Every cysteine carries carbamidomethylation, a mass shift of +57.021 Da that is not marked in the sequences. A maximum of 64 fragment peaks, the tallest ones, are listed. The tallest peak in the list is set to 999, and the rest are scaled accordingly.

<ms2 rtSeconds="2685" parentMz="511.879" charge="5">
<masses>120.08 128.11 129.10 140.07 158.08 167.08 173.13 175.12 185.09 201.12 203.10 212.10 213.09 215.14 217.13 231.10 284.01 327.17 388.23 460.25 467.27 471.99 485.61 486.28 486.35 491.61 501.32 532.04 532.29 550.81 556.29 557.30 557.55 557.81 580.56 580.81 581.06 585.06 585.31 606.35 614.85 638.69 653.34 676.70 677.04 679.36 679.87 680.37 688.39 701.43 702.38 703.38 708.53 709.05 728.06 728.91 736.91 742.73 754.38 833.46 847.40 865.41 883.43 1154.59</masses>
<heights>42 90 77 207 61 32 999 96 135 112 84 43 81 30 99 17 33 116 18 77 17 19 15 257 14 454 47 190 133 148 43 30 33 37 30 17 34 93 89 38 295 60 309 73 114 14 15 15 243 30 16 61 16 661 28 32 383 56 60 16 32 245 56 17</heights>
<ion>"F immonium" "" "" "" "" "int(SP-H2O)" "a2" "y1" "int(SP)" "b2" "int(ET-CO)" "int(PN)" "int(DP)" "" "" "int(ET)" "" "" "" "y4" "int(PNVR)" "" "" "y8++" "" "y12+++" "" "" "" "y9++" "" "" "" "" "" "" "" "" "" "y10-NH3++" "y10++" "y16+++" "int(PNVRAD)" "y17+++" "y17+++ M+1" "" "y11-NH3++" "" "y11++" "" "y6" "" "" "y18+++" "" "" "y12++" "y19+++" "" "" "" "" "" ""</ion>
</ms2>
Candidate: SIETPNVRADPFKELRLESPTR
ID confidence: 0.99
Other possibilities: none found
Modifications: none | Chemical formula: C111H183N33O36 | Explained intensity: 69% | Organism: Homo sapiens

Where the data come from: The sample was sourced from Homo sapiens. The peptides result from digestion with trypsin. Ion dissociation was performed by HCD.